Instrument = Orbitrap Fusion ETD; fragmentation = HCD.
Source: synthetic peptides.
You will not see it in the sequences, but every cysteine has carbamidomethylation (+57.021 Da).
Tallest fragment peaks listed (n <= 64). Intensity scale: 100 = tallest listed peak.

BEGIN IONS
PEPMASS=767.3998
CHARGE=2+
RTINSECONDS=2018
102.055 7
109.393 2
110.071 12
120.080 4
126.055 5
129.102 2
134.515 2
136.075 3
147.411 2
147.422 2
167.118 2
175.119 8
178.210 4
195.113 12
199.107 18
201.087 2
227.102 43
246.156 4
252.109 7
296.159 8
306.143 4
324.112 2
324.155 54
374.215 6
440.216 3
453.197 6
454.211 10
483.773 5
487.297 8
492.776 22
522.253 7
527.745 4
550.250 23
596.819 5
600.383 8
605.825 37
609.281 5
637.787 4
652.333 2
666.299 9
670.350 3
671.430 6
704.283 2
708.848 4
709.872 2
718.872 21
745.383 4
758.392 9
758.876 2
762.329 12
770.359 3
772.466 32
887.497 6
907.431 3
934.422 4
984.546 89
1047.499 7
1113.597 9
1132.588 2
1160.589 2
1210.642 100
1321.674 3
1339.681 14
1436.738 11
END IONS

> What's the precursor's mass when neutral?
Multiplying (m/z − 1.00728) by 2 gives a neutral mass of 1532.785 Da.

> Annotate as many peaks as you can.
{"175.119": "y1", "246.156": "y2", "374.215": "y3", "487.297": "y4", "600.383": "y5", "772.466": "y7", "887.497": "y8", "984.546": "y9", "492.776": "y9++", "1113.597": "y10", "1210.642": "y11", "605.825": "y11++", "1339.681": "y12", "670.350": "y12++", "1436.738": "y13", "718.872": "y13++", "195.113": "b2", "324.155": "b3", "550.250": "b5", "762.329": "b7", "934.422": "b9", "1047.499": "b10", "1160.589": "b11", "483.773": "y9-H2O++", "596.819": "y11-H2O++", "1321.674": "y12-H2O", "709.872": "y13-H2O++", "306.143": "b3-H2O", "167.118": "a2", "296.159": "a3", "522.253": "a5", "1132.588": "a11", "758.392": "p-H2O++", "199.107": "int. PE-CO", "227.102": "int. PE", "453.197": "int. PEPE", "102.055": "Imm-E"}

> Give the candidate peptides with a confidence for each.
1. PPEPEPDTALLQAR | very high, 99%

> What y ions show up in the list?
y1, y2, y3, y4, y5, y7, y8, y9, y10, y11, y12 and y13.

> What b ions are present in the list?
b2, b3, b5, b7, b9, b10 and b11.

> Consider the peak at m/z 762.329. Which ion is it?
Assignment for m/z 762.329: b7, i.e. the first 7 residues (PPEPEPD), charge 1+.